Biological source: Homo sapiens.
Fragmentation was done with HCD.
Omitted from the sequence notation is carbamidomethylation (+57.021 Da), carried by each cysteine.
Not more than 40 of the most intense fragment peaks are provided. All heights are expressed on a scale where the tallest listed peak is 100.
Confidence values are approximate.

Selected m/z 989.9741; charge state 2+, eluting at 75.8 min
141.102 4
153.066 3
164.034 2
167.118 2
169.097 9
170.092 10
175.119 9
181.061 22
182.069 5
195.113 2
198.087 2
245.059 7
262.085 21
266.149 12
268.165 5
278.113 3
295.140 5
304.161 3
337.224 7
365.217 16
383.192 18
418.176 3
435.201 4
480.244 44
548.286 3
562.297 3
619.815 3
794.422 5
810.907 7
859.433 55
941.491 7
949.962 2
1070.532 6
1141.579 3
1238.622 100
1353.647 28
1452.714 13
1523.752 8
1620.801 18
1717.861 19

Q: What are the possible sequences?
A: NM[+15.9949]PPAVDPAEFFVLMER, 0.99

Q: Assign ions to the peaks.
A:
| m/z | ion |
|---|---|
| 1238.622 | y10+ |
| 859.433 | y15++ |
| 480.244 | int(PPAVD) |
| 1353.647 | y11+ |
| 262.085 | b2+ |
| 1717.861 | y15+ |
| 383.192 | int(PAVD) |
| 1620.801 | y14+ |
| 365.217 | int(PPAV) |
| 1452.714 | y12+ |
| 266.149 | int(PPA) |
| 169.097 | int(PA) |
| 175.119 | y1+ |
| 1523.752 | y13+ |
| 810.907 | y14++ |
| 941.491 | y7+ |
| 245.059 | b2-NH3+ |
| 1070.532 | y8+ |
| 268.165 | int(PAV) |
| 794.422 | y6+ |
| 295.140 | b3-CH4SO+ |
| 141.102 | int(PA-CO) |
| 435.201 | y3+ |
| 619.815 | y10++ |
| 548.286 | y4+ |
| 1141.579 | y9+ |
| 304.161 | y2+ |
| 418.176 | y3-NH3+ |
| 562.297 | b6-CH4SO+ |
| 198.087 | b2-CH4SO+ |
| 195.113 | int(PP) |
| 167.118 | int(PP-CO) |

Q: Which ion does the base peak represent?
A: m/z 1238.622 represents y10+, namely the last 10 residues (PAEFFVLMER), charge 1+.